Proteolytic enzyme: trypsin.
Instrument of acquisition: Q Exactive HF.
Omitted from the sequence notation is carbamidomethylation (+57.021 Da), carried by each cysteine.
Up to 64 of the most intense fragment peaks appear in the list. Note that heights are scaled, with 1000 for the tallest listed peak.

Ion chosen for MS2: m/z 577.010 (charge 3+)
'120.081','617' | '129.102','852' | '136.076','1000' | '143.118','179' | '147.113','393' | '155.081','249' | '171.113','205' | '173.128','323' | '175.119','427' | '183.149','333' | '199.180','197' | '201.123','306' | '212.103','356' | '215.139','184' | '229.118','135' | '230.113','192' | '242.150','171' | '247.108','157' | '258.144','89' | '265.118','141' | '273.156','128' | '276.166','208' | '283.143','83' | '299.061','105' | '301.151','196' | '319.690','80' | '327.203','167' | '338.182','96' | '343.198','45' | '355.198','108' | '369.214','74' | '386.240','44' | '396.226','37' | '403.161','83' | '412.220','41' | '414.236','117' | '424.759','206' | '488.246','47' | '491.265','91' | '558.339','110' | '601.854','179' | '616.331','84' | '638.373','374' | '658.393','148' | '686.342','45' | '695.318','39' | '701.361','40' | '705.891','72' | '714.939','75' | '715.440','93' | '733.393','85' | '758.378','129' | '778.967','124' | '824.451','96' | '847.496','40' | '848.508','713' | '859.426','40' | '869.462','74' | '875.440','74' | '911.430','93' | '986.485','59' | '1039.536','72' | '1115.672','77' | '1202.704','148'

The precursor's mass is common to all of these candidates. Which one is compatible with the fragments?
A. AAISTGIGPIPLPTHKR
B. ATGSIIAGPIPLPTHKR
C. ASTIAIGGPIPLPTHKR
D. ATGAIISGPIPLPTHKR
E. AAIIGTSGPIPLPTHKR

The answer is ATGAIISGPIPLPTHKR, option D. Count of matched b and y ions: 8 for A, 9 for B, 7 for C, 15 for D and 9 for E.

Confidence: 99%
Interpreted peaks: {"y7": 848.51, "y1": 175.12, "y5": 638.37, "b3-H2O": 212.10, "b2-H2O": 155.08, "y7++": 424.76, "b4": 301.15, "b3": 230.11, "y11++": 601.85, "internal GAI": 242.15, "y12++": 658.39, "y11": 1202.70, "a4": 273.16, "y15++": 778.97, "b5": 414.24, "y10++": 558.34, "internal ISGP": 355.20, "y13++ M+1": 715.44, "internal ISG": 258.14, "b4-H2O": 283.14, "y5++": 319.69, "y10": 1115.67, "y13++": 714.94, "internal TGAI": 343.20, "a5": 386.24, "b5-H2O": 396.23}